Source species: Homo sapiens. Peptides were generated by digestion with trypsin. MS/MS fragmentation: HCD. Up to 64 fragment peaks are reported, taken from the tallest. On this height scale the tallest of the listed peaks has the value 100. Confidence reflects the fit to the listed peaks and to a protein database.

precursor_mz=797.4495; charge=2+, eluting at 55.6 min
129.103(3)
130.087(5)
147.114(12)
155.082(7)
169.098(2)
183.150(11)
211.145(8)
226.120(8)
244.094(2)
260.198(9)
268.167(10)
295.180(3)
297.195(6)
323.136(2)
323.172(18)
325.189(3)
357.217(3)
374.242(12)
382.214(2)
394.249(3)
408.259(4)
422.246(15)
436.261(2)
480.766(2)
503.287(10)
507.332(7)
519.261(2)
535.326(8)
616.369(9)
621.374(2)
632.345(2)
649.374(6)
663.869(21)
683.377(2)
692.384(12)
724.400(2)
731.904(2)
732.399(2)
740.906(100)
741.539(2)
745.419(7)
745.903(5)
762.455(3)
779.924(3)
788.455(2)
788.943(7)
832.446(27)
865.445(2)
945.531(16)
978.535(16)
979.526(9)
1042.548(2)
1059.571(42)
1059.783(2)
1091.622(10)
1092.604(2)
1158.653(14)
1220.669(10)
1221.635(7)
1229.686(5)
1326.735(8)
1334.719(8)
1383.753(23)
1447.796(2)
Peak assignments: 147.114 is y1 +K | 260.198 is y2 +I | 374.242 is y3 +N | 503.287 is y4 +Q[+0.9840] | 616.369 is y5 +I | 745.419 is y6 +E | 832.446 is y7 +S | 945.531 is y8 +L | 1059.571 is y9 +N | 1158.653 is y10 +V | 1229.686 is y11 +A | 1326.735 is y12 +P | 663.869 is y12^2 | 1383.753 is y13 +G | 692.384 is y13^2 | 740.906 is y14^2 +P | 211.145 is b2 +LP | 268.167 is b3 +G | 436.261 is b5 +PA | 535.326 is b6 +V | 649.374 is b7 +N | 762.455 is b8 +L | 978.535 is b10 +SE | 1091.622 is b11 +I | 1220.669 is b12 +Q[+0.9840] | 1334.719 is b13 +N | 1447.796 is b14 +I | 129.103 is y1-18 | 130.087 is y1-17 | 357.217 is y3-17 | 1042.548 is y9-17 | 683.377 is y13-18^2 | 731.904 is y14-18^2 | 732.399 is y14-17^2 | 632.345 is b7-17 | 183.150 is a2 | 507.332 is a6 | 621.374 is a7 | 788.455 is prec-18^2 | 788.943 is prec-17^2 | 155.082 is internal PG | 169.098 is internal PA | 226.120 is internal GPA | 244.094 is internal Q[+0.9840]N | 323.172 is internal PGPA | 325.189 is internal GPAV | 382.214 is internal PAVN
Peptide call: LPGPAVNLSEIQ[+0.9840]NIK
Estimated confidence: 98%
Modifications: deamidation on Q12
Molecular formula: C71H120N18O23
Error: +4.4 ppm
Explained intensity: 87%
From protein: Small muscular protein (SMPX, Q9UHP9)
Species: Homo sapiens